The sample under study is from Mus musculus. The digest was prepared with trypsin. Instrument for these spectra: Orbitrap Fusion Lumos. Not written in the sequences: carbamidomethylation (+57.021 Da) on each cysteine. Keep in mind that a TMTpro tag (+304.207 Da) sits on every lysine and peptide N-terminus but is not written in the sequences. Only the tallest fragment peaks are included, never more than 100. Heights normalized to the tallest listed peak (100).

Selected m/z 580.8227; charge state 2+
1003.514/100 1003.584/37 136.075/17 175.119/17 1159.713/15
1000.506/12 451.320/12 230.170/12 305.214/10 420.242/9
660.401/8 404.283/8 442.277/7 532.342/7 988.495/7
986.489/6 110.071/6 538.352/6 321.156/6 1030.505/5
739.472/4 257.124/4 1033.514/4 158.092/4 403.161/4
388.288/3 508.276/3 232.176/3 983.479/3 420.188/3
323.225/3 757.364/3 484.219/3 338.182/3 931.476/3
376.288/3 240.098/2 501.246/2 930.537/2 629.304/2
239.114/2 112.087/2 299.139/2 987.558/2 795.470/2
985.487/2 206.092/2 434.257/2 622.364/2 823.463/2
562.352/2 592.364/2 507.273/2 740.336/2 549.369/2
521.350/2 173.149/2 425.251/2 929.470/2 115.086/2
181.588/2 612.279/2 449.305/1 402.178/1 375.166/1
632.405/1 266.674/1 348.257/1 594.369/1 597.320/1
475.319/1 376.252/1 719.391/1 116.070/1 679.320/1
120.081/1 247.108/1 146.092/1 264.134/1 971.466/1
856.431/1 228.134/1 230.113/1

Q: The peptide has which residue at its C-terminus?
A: Arginine, written R.

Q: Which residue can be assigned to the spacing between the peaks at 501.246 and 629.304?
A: Observed 128.058, residue mass 128.059, matched to glutamine (Q).

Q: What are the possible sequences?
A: GGLQYYR
Reliability: high

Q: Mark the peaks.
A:
175.119: y1
338.182: y2
501.246: y3
629.304: y4
532.342: b3
660.401: b4
823.463: b5
158.092: y1-17
321.156: y2-17
484.219: y3-17
612.279: y4-17
632.405: a4
795.470: a5
112.087: imm. R-17
136.075: imm. Y
305.214: whole tag

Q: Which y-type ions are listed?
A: y1, y2, y3 and y4.